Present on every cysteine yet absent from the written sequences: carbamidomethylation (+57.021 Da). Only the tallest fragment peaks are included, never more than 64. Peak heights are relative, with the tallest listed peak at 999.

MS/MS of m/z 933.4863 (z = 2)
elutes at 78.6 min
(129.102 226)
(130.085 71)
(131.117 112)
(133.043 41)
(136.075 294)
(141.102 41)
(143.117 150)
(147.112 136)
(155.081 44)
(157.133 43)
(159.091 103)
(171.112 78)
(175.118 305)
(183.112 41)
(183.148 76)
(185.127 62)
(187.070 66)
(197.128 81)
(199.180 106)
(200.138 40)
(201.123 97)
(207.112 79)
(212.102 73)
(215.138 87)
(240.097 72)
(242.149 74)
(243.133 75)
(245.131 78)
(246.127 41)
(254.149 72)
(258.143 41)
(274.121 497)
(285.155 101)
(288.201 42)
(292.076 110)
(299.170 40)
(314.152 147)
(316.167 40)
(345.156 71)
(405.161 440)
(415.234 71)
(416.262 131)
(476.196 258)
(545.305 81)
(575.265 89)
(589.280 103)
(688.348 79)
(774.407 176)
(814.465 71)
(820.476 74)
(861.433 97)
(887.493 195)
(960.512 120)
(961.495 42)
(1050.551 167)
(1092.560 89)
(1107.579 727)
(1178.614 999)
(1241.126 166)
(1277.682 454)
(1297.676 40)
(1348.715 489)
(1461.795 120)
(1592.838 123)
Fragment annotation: immonium C(cam) = 133.043, immonium Y = 136.075, internal AV-CO = 143.117, internal LA-CO = 157.133, internal AV = 171.112, y1 = 175.118, internal LA = 185.127, internal LT-H2O = 197.128, internal LT = 215.138, internal AVA = 242.149, internal ML = 245.131, a2 = 246.127, b2 = 274.121, y2 = 288.201, internal CM = 292.076, internal AVAG = 299.170, internal MLA = 316.167, b3 = 405.161, internal MLAV = 415.234, y4 = 416.262, internal CMLA = 476.196, y5 = 545.305, b5 = 589.280, b6 = 688.348, y7 = 774.407, y8 = 887.493, y9 = 1050.551, b10 = 1092.560, y10 = 1107.579, y11 = 1178.614, y12 = 1277.682, y13 = 1348.715, y14 = 1461.795, y15 = 1592.838
Likeliest peptide: ICMLAVAGYLTQEAGIR (99%)
Formula: C81H136N22O24S2
Theoretical neutral mass: 1864.9539 Da
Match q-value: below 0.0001
Neutral mass: 1864.958 Da
Stretches of unproven order: I1-C2, T11-Q12, A14-G15

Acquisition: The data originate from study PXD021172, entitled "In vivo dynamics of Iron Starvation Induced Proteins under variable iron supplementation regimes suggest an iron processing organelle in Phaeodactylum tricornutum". Species sampled: Phaeodactylum tricornutum. Sample details: material: cells. Proteolysis was carried out with trypsin. The instrument in this experiment was Q Exactive Plus.